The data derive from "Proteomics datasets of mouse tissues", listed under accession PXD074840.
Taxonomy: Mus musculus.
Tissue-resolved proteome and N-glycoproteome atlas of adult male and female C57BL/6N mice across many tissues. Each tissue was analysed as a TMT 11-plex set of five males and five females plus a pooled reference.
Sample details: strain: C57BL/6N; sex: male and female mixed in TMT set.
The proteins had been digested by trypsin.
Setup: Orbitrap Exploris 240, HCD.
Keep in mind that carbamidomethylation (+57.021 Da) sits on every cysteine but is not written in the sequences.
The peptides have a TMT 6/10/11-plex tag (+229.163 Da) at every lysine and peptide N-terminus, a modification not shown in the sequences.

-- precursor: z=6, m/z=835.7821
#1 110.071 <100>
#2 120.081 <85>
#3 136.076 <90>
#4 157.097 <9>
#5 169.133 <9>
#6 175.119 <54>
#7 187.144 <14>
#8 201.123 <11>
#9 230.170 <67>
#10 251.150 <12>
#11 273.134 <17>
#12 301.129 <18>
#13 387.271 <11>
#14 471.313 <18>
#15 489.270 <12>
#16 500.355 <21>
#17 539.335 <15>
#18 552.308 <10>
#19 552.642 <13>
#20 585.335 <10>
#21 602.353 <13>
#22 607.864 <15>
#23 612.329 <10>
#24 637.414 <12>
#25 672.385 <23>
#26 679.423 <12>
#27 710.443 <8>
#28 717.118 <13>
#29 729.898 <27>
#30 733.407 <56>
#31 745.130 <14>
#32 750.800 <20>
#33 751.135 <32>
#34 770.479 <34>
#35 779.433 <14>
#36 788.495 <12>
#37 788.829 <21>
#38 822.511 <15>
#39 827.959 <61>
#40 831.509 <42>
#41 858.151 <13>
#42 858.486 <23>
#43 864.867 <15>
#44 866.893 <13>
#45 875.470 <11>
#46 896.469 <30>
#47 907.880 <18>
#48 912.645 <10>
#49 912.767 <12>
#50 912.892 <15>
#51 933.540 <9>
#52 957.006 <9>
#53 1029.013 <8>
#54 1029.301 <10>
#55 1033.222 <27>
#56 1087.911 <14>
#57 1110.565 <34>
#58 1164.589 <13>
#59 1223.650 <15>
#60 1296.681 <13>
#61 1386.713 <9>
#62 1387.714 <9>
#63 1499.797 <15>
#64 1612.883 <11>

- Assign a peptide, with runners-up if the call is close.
  LQFDYVDLYLIHYPMALKPGEENFPVDEHGKLIFDR, high

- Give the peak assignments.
  110.071 (immonium H); 120.081 (immonium F); 136.076 (immonium Y); 175.119 (y1); 230.170 (tag ion); 251.150 (int. IH); 273.134 (int. HY-CO); 301.129 (int. HY); 471.313 (b2); 489.270 (int. LIFD); 539.335 (y7(2+)); 552.308 (y12(3+)); 552.642 (y12(3+) iso1); 607.864 (y8(2+)); 672.385 (y9(2+)); 729.898 (y10(2+)); 733.407 (b4); 770.479 (int. PMALK); 779.433 (y11(2+)); 827.959 (y12(2+)); 875.470 (b12(2+)); 896.469 (b5); 957.006 (b13(2+)); 1033.222 (y23(3+)); 1110.565 (b7); 1164.589 (y18(2+)); 1223.650 (b8); 1386.713 (b9); 1387.714 (b9 iso1); 1499.797 (b10); 1612.883 (b11)

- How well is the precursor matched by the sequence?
  Referenced to the computed m/z of 835.7814, the error is +0.9 ppm.

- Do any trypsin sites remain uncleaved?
  1, on the C-terminal side of K31.

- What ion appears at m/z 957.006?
  The peak at m/z 957.006 comes from b13(2+), that is, the first 13 residues (LQFDYVDLYLIHY), charge 2+.

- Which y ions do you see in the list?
  y1, y7, y8, y9, y10, y11, y12, y18 and y23.